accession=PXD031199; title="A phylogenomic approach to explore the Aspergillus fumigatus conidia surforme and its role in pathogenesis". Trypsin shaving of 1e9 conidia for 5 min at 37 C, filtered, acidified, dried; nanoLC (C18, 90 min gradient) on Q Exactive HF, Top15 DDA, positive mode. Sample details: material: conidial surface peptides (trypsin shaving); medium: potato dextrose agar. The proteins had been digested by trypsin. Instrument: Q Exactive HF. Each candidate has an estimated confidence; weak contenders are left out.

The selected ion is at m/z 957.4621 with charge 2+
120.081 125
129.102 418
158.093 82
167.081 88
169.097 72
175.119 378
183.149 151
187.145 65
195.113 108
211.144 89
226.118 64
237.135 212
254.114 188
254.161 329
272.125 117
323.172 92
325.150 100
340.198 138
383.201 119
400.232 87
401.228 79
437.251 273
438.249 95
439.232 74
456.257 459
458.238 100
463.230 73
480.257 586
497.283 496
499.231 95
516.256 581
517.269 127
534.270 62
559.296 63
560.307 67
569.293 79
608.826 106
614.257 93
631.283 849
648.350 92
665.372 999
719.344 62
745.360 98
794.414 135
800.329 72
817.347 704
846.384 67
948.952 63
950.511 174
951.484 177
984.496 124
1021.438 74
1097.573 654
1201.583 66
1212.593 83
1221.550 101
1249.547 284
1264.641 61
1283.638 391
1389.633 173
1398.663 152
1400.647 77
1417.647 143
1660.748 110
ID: PRFDDADFGVEPAPPGAR (confidence 99%)
Mods: none | Elemental formula: C85H124N24O27 | Calculated mass: 1912.9068 Da | Error: +1.5 ppm | Share of listed intensity explained: 70% | Bond coverage: 13 of 17
Peaks accounted for: {"imm. F": 120.081, "y1-NH3": 158.093, "internal PA": 169.097, "y1": 175.119, "internal PP": 195.113, "internal PGA": 226.118, "b2-NH3": 237.135, "b2": 254.161, "internal APPG": 323.172, "y4-NH3": 383.201, "y4": 400.232, "b3": 401.228, "y5-NH3": 480.257, "y5": 497.283, "b4-NH3": 499.231, "b4": 516.256, "b5-NH3": 614.257, "b5": 631.283, "y7-NH3": 648.350, "y7": 665.372, "y8": 794.414, "b7": 817.347, "parent-NH3++": 948.952, "y10": 950.511, "b9": 1021.438, "y11": 1097.573, "y12": 1212.593, "a11": 1221.550, "b11": 1249.547, "y13": 1283.638, "a13": 1389.633, "y14": 1398.663, "b13": 1417.647, "y16": 1660.748}